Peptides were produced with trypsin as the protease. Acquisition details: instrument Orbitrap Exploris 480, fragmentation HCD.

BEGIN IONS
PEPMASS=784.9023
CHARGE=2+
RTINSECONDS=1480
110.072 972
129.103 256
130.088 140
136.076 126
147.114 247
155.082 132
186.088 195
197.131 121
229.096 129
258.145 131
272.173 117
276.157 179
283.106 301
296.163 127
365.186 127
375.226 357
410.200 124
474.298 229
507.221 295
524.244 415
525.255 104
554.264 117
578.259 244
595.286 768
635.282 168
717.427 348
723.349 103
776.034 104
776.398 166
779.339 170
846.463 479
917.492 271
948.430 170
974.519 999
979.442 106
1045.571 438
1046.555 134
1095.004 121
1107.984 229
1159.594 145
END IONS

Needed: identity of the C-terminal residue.
It is lysine (K).

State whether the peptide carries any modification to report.
Yes, report cyclisation to pyroglutamate on the N-terminus.

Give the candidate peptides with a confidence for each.
[-17.0265]-QIANNAGAEGSVVVEK 99%

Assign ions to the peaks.
| m/z | ion |
|---|---|
| 147.114 | y1 |
| 276.157 | y2 |
| 375.226 | y3 |
| 474.298 | y4 |
| 717.427 | y7 |
| 846.463 | y8 |
| 917.492 | y9 |
| 974.519 | y10 |
| 1045.571 | y11 |
| 1159.594 | y12 |
| 296.163 | b3 |
| 410.200 | b4 |
| 524.244 | b5 |
| 595.286 | b6 |
| 723.349 | b8 |
| 129.103 | y1-H2O |
| 130.088 | y1-NH3 |
| 258.145 | y2-H2O |
| 507.221 | b5-NH3 |
| 578.259 | b6-NH3 |
| 635.282 | b7-NH3 |
| 197.131 | a2 |
| 776.398 | p-NH3++ |
| 186.088 | int(AN) |
| 229.096 | int(NN) |